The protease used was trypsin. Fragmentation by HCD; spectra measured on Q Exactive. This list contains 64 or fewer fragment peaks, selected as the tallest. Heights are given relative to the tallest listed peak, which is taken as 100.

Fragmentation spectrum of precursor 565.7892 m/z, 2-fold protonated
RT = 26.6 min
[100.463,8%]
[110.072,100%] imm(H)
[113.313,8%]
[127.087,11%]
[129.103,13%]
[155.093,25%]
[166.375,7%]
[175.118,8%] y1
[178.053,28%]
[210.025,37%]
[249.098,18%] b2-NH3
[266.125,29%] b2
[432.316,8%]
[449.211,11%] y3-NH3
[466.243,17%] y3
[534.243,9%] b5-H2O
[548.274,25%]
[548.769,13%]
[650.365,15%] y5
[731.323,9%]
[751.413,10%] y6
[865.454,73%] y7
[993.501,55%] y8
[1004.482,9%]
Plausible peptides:
#1 HQNTAIYQR: 99%
Chemical formula: C48H75N17O15
Theoretical neutral mass: 1129.5629 Da
Precursor mass error: +0.9 ppm
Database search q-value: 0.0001
Neutral mass: 1129.564 Da
Order taken from the database: A5-I6, Y7-Q8